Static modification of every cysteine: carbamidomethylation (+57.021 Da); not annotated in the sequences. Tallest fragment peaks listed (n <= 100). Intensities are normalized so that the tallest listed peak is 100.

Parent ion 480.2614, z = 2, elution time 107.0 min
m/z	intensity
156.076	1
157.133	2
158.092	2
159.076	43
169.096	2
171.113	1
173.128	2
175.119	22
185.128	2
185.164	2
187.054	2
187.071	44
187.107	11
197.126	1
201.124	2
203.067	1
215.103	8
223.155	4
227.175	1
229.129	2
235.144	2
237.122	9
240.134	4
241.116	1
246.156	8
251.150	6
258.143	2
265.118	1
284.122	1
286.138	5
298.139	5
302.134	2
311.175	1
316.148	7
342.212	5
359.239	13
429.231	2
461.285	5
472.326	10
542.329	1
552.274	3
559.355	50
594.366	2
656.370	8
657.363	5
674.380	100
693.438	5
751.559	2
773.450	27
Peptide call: DAVDSLLAR
How sure: 0.99
Modifications: none
Molecular formula: C40H70N12O15
Precursor error: -0.1 ppm
Intensity explained: 87%
Cleavages seen: 7 of 8
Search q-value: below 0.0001
Protein match: Arabinose 5-phosphate isomerase KdsD (kdsD, Q9HVW0)
Protein positions: 22-30
Taxon: Pseudomonas aeruginosa
Measured neutral mass: 958.508 Da
Peak labels:
- internal LA-28, 157.133
- y1-17, 158.092
- a2, 159.076
- internal AV, 171.113
- internal SL-28, 173.128
- y1, 175.119
- internal LA, 185.128
- b2, 187.071
- internal VD-28, 187.107
- internal SL, 201.124
- internal DS, 203.067
- internal VD, 215.103
- internal LL, 227.175
- y2-17, 229.129
- y2, 246.156
- a3, 258.143
- internal VDS-18, 284.122
- b3, 286.138
- internal DSL-18, 298.139
- internal VDS, 302.134
- internal DSL, 316.148
- y3-17, 342.212
- y3, 359.239
- internal DSLL, 429.231
- y4, 472.326
- y5-17, 542.329
- y5, 559.355
- y6-18, 656.370
- y6, 674.380
- y7, 773.450

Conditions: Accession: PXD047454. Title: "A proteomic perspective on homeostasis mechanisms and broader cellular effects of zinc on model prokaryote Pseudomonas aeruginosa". The sample under study is from Pseudomonas aeruginosa PAO1. Proteomic study of how zinc availability affects Pseudomonas aeruginosa, comparing cultures grown in M9 minimal medium with or without 14.2 µM added Zn2+. Strain MPAO1 and a cntM knockout unable to make the zinc-complexing metabolite pseudopaline were used, with biological triplicates analysed by both DDA and DIA. Conditions of this sample: material: cells; medium: M9 minimal medium; time: 16 h (mid-log phase). Digestion enzyme: trypsin. Acquisition was done on Q Exactive.